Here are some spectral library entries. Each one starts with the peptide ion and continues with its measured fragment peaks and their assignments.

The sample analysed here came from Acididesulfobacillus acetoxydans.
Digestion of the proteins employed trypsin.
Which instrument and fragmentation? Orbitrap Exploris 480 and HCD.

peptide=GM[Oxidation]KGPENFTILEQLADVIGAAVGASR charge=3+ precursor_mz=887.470
101.07=0.04 <immonium Q>
120.08=0.05 <immonium F>
129.10=0.10
175.12=0.03 <y1>
215.14=0.03 <int(TI)>
240.10=0.04 <int(EQ-H2O)>
243.14=0.05 <int(LE)>
258.11=0.04 <int(EQ)>
262.15=0.03 <y2>
333.19=0.03 <y3>
353.18=0.03 <int(LEQ-H2O)>
371.19=0.11 <int(LEQ)>
390.21=0.14 <y4>
428.22=0.03
484.28=0.05 <int(ILEQ)>
489.28=0.12 <y5>
490.29=0.03
537.26=0.05 <b10-H2O^2>
546.27=0.05 <b10^2>
557.26=0.04
560.32=0.15 <y6>
602.81=0.05 <b11^2>
616.28=0.05 <b6>
631.36=0.16 <y7>
658.82=0.04 <b12-NH3^2>
666.32=0.03
667.33=0.07 <b12^2>
670.35=0.04
675.85=0.03
688.38=1.00 <y8>
688.53=0.03
722.37=0.04
731.36=0.09 <b13^2>
731.86=0.09 <b13^2 isotope>
756.40=0.03
765.39=0.04
769.42=0.03
774.40=0.05
778.90=0.04 <b14-H2O^2>
787.92=0.05
788.41=0.06
801.46=0.66 <y9>
814.43=0.03 <b15-H2O^2>
823.42=0.04 <b15^2>
865.44=0.03
872.43=0.04 <b16-NH3^2>
877.41=0.03
880.94=0.11 <b16^2>
900.54=0.19 <y10>
978.45=0.07 <b9>
979.44=0.03
1015.56=0.41 <y11>
1073.52=0.03 <b10-H2O>
1086.60=0.47 <y12>
1088.59=0.03
1091.53=0.14 <b10>
1199.69=0.10 <y13>
1200.67=0.07
1204.61=0.07 <b11>
1205.59=0.04
1327.74=0.04 <y14>
1333.64=0.07 <b12>
1457.81=0.03
1462.71=0.03
How sure: 0.99

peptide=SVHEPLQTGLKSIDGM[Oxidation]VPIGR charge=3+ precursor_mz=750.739
101.07=0.13 <immonium Q>
110.07=0.47 <immonium H>
129.10=0.85
136.08=0.56
138.06=0.16
147.11=0.15
159.11=0.20 <a2>
175.12=0.39 <y1>
201.12=0.12
227.10=0.13 <b4^2>
237.13=0.21
265.12=0.12
267.11=0.39
306.16=0.13 <b3-H2O>
324.17=0.49 <b3>
356.15=0.22
362.14=0.21
380.15=0.40
396.14=0.12
442.28=0.26 <y4>
453.21=0.49 <b4>
667.38=0.13
688.71=0.47 <y19^3>
689.04=0.68 <y19^3 isotope>
693.30=0.75
697.69=0.18
714.37=0.13
729.74=0.19
730.40=0.18 <y14^2>
741.90=0.13
742.14=0.18
742.39=0.43
745.40=0.33 <y7>
746.40=0.61
746.64=0.54
746.89=0.72
849.43=0.12
860.44=0.24 <y8>
867.51=0.29 <y17-CH4SO^2>
868.01=0.34 <y17-CH4SO^2 isotope>
871.91=0.23
879.91=0.58
891.44=0.20
899.51=1.00 <y17^2>
907.42=0.17
928.81=0.23
932.01=0.13
939.49=0.34
943.16=0.13
943.48=0.25
952.49=0.14
964.02=0.27 <y18^2>
973.51=0.17 <y9>
994.99=0.13
996.54=0.20
1004.00=0.14
1054.54=0.22
1060.55=0.27 <y10>
1062.55=0.23 <b10>
1063.57=0.13
1224.60=0.13
1225.60=0.14
1240.60=0.30
1241.59=0.18
How sure: 0.99